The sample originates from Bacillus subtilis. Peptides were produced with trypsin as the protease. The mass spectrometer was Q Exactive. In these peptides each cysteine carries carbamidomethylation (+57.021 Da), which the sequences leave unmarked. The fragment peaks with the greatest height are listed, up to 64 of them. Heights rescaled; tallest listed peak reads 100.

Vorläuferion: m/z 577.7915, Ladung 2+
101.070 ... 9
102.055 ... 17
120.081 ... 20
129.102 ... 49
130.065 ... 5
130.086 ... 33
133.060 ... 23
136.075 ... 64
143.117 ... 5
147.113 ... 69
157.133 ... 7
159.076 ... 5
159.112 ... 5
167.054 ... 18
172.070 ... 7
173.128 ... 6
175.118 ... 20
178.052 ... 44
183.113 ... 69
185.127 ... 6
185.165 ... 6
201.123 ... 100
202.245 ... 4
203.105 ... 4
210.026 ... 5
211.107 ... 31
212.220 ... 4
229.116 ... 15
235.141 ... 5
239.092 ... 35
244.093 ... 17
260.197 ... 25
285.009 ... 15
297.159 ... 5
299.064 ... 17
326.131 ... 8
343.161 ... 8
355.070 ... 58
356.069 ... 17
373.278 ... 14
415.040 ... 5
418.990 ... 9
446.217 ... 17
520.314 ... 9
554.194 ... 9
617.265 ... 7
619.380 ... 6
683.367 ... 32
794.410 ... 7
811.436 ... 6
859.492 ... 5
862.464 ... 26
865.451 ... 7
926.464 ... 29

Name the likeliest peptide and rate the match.
EVDQYM[Oxidation]LIK
Conf.: 0.99

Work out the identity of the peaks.
immonium Q	101.070
a(1)	102.055
y(1)-18	129.102
y(1)-17	130.086
immonium Y	136.075
y(1)	147.113
a(2)	201.123
b(2)-18	211.107
b(2)	229.116
internal DQ	244.093
y(2)	260.197
b(3)-18	326.131
internal VDQ	343.161
y(3)	373.278
y(4)	520.314
b(5)-18	617.265
y(5)-64	619.380
y(5)	683.367
y(6)-17	794.410
y(6)	811.436
y(7)-64	862.464
y(7)	926.464

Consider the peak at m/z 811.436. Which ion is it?
m/z 811.436 is assigned as y(6), that is, the last 6 residues (QYMLIK), charge 1+.

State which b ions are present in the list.
b2.

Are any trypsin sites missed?
Count: 0.